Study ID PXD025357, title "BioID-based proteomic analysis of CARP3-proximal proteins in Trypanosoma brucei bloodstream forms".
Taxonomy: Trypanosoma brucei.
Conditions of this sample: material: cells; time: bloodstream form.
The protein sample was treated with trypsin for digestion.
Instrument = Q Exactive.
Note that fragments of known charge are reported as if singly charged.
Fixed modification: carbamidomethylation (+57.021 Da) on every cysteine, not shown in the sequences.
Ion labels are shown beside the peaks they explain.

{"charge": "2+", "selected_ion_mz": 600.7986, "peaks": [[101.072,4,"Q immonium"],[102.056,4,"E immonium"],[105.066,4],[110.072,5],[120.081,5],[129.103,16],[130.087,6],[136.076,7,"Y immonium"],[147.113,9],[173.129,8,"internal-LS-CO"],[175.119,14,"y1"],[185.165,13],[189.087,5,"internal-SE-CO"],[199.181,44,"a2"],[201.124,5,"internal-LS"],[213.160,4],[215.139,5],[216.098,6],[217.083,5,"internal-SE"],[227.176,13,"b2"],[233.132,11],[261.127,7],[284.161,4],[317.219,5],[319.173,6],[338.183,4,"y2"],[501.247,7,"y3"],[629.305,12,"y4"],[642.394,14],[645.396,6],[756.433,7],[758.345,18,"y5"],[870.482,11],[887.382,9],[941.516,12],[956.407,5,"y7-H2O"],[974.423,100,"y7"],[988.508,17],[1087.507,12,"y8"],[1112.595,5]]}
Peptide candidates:
#1 LLSEEQYYR: 99%
Elemental formula: C54H81N13O18 | Precursor error: +0.3 ppm | Bond coverage: 7 of 8 | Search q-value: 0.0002 | From protein: Flagellar attachment zone protein 1 conserved domain-containing protein (TB927.1.4310, Q4GYE7) | Location: 1438-1446 | Residues the ladder does not order: S3-E4